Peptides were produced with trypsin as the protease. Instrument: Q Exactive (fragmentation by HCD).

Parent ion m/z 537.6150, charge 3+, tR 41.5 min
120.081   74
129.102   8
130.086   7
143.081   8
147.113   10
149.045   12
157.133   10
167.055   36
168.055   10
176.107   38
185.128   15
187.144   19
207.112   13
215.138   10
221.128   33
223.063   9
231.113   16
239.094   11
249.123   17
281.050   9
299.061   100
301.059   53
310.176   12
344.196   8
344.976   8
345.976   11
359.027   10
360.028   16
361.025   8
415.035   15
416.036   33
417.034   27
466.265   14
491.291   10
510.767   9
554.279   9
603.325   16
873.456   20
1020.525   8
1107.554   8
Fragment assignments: y1 +K 147.113; y2 +Y 310.176; y4 +GV 466.265; y5 +H 603.325; y8 +GNV 873.456; y9 +F 1020.525; y9 2+ 510.767; y10 +S 1107.554; y10 2+ 554.279; b2 +FT 249.123; y1-H2O 129.102; y1-NH3 130.086; b2-H2O 231.113; b3-H2O 344.196; a2 221.128; immonium F 120.081
Proposed peptide: FTIAASFGNVHGVYK
Probability: 99%
Mods: none | Elemental formula: C76H111N19O20 | Calculated mass: 1609.8253 Da | Mass error: -1.3 ppm | Intensity explained: 35% | Cleavages seen: 8 of 14 | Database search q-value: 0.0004 | Observed mass: 1609.823 Da